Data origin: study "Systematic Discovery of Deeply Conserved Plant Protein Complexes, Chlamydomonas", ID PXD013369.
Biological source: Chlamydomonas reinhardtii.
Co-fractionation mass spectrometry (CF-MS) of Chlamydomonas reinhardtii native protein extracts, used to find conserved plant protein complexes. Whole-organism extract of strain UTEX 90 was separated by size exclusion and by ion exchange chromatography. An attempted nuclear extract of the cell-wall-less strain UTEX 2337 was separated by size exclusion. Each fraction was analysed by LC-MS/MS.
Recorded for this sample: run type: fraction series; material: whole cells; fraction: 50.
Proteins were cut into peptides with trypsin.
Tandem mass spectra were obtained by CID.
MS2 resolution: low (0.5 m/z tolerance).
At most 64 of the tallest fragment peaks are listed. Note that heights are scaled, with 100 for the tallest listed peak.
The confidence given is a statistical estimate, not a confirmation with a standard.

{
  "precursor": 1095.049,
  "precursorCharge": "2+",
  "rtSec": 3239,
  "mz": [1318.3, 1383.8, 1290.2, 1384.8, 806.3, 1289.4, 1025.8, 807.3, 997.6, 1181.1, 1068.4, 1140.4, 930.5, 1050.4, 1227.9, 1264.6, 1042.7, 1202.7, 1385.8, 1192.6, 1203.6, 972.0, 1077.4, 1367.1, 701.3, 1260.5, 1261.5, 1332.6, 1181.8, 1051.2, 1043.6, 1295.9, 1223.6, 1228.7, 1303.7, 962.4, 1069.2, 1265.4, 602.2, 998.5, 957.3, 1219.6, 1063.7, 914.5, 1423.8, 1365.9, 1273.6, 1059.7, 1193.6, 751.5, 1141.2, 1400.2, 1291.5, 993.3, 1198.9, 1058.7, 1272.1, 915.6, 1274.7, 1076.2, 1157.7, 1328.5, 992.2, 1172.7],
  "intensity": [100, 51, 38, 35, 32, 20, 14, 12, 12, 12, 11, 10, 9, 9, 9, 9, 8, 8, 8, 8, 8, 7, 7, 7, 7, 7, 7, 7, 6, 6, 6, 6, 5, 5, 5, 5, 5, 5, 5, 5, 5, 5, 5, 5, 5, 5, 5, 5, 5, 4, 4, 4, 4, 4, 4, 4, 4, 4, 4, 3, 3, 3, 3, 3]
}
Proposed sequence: ILSLKDVEVTEGVPEEMDVS, very likely, 90%
Modifications: none
Formula: C94H157N21O36S
Theoretical neutral mass: 2188.0821 Da
Intensity explained: 32%
Source protein: Proteasome subunit beta (CHLRE_10g424400v5, A8ICB3)
Residues: 251-270
Neutral mass: 2188.083 Da
Stretches of unproven order: I1-V9, T10-E11, G12-V13, P14-V19
Fragment ions:
* 751.5 = b7-H2O
* 806.3 = y7
* 807.3 = y7 M+1
* 962.4 = y9
* 997.6 = b9
* 998.5 = b9 M+1
* 1042.7 = b19++
* 1192.6 = y11
* 1193.6 = y11 M+1
* 1227.9 = b11
* 1228.7 = b11 M+1
* 1273.6 = y12-H2O
* 1274.7 = y12-H2O M+1
* 1365.9 = b13-H2O
* 1383.8 = b13
* 1384.8 = b13 M+1